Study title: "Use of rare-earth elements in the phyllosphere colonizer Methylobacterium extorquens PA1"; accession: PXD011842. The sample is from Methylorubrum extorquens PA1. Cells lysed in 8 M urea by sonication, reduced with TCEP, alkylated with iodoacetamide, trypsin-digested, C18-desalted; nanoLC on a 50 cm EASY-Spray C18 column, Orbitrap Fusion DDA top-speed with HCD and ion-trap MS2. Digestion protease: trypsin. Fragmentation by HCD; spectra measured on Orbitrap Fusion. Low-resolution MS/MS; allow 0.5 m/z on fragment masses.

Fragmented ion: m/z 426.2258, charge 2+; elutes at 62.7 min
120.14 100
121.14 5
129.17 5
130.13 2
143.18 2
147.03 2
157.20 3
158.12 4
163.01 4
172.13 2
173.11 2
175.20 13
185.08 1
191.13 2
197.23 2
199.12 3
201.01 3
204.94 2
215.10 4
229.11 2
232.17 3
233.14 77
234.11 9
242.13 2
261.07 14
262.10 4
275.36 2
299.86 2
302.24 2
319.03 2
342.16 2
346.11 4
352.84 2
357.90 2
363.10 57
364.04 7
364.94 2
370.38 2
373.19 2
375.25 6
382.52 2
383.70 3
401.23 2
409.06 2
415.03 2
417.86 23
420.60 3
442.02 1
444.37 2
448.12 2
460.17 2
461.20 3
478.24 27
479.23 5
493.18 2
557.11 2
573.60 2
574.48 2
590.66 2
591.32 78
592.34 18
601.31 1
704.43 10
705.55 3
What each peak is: y1 +R 175.20; y2 +G 232.17; y3 +M 363.10; y4 +D 478.24; y5 +L 591.32; y6 +L 704.43; b2 +FL 261.07; y1-H2O 157.20; y1-NH3 158.12; y2-NH3 215.10; y4-H2O 460.17; y4-NH3 461.20; a2 233.14; y3 isotope 364.04; y4 isotope 479.23; y5 isotope 592.34; y6 isotope 705.55
Sequences that fit:
#1 FLLDMGR	almost certain
PTMs: none | Elemental formula: C38H62N10O10S | Calculated mass: 850.4371 Da | Backbone bonds with an ion: 6 of 6 | Residues the ladder does not order: none